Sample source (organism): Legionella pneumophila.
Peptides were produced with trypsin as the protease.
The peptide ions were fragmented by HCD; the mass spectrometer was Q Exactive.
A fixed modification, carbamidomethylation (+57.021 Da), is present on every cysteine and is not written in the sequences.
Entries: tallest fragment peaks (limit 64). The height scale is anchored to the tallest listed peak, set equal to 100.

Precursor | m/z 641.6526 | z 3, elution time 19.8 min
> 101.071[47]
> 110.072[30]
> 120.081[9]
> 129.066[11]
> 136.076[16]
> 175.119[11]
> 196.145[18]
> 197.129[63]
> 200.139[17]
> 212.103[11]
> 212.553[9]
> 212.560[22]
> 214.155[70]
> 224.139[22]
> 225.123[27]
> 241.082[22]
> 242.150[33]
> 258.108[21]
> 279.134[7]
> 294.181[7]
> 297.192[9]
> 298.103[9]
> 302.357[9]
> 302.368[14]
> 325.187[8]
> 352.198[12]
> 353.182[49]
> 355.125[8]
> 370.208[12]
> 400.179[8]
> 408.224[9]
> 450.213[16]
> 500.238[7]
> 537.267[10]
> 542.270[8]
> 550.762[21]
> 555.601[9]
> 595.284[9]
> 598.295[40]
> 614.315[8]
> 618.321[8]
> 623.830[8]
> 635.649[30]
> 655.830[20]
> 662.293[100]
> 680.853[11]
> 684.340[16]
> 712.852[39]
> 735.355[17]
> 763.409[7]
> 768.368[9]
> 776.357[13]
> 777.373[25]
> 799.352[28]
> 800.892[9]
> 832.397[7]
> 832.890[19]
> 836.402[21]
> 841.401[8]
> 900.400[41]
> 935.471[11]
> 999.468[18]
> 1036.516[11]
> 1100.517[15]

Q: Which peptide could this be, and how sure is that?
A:
* QLQEGGPLTVTHPDM[+15.9949]QR: 99%

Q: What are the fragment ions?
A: {"y5": 662.29, "a2": 214.16, "b3-NH3": 353.18, "a1": 101.07, "y7": 900.40, "y10-H2O^2": 598.30, "y13^2": 712.85, "b2": 242.15, "imm(H)": 110.07, "p-H2O^3": 635.65, "y6": 799.35, "b2-NH3": 225.12, "y14^2": 777.37, "b2-H2O": 224.14, "y7-CH4SO": 836.40, "y9^2": 550.76, "internal QE": 258.11, "y11^2": 655.83, "y15-NH3^2": 832.89, "y8": 999.47, "y6-CH4SO": 735.36, "y12^2": 684.34, "y3": 450.21, "y9": 1100.52, "b3": 370.21, "b3-H2O": 352.20, "y8-CH4SO": 935.47, "y13-CH4SO^2": 680.85, "y1": 175.12, "y9-CH4SO": 1036.52, "internal GGP": 212.10, "y14-H2O^2": 768.37, "b6-H2O": 595.28, "y6^2": 400.18, "y11-CH4SO^2": 623.83, "internal GGPL": 325.19, "y15^2": 841.40, "y8^2": 500.24, "y15-H2O^2": 832.40}

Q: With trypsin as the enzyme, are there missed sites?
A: There are none.

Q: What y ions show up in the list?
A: y1, y3, y5, y6, y7, y8, y9, y11, y12, y13, y14 and y15.